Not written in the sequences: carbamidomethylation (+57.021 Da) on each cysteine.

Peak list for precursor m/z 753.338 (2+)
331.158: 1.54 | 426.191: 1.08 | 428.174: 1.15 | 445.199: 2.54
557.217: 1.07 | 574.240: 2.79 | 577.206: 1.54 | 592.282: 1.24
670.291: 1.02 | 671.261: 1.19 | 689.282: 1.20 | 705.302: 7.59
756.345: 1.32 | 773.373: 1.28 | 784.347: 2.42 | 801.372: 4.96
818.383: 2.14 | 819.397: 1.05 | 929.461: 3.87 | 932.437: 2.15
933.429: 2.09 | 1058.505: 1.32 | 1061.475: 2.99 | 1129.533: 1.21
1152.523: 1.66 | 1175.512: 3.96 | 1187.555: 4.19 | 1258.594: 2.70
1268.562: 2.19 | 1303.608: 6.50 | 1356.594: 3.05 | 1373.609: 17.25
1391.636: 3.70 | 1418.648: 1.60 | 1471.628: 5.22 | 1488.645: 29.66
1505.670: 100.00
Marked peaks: 577.206 -> y5 | 705.302 -> y6 | 818.383 -> y7 | 932.437 -> y8 | 1061.475 -> y9 | 1175.512 -> y10 | 1303.608 -> y11 | 1418.648 -> y12 | 331.158 -> b3 | 445.199 -> b4 | 574.240 -> b5 | 801.372 -> b7 | 929.461 -> b8 | 1058.505 -> b9 | 1187.555 -> b10 | 1258.594 -> b11 | 1373.609 -> b12 | 428.174 -> b4-NH3 | 557.217 -> b5-NH3 | 670.291 -> b6-H2O | 671.261 -> b6-NH3 | 784.347 -> b7-NH3 | 1356.594 -> b12-NH3 | 773.373 -> a7 | 1505.670 -> precursor
Rank 1: SDKNENLKEEADN, firm, 99%
Molecular formula: C59H96N18O28
Matched intensity: 78%
Protein match: Sperm surface protein Sp17 (Spa17, Q62252)
Taxon: Mus musculus
Precursor neutral mass: 1504.661 Da
Stretches of unproven order: none

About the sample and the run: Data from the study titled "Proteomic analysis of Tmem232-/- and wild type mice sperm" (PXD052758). The sample was sourced from Mus musculus. The study asks how loss of the transmembrane protein TMEM232 causes immotile, malformed sperm and male infertility in mice. Sperm from caudal epididymides of three Tmem232 knockout and three wild-type adult mice were compared by TMT-labelled quantitative proteomics. Experimental condition: material: sperm from caudal epididymis; time: 8 weeks old; multiplexed genotypes: Tmem232 knockout and wild type. Cleaved with trypsin. For these measurements the instrument was timsTOF Pro. Fragment m/z values are singly charged equivalents where a charge could be assigned, and as recorded otherwise.